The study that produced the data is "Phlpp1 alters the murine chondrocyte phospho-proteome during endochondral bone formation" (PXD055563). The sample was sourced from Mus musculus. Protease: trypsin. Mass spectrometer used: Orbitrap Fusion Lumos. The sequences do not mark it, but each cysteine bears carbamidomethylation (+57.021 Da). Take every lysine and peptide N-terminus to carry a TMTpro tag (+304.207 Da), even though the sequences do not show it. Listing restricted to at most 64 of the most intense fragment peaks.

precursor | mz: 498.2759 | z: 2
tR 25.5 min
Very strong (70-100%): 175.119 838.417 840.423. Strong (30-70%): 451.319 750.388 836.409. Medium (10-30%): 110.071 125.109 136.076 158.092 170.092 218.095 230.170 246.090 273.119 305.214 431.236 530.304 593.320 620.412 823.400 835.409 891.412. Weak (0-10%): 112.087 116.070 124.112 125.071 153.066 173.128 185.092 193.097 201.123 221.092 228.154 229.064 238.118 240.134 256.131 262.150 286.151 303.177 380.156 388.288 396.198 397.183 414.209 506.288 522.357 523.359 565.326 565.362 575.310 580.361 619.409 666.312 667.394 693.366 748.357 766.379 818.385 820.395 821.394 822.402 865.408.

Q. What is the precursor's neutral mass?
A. 994.537 Da; that is (m/z − 1.00728) times 2.

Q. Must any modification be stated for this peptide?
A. The answer is no.

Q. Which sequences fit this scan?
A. GGSSLDR - high, 95%

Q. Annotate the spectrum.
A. R-NH3 immonium 112.087; y1-NH3 158.092; y1 175.119; y2-NH3 273.119; cleaved tag 305.214; b3 506.288; a4 565.326; b4-H2O 575.310; b4 593.320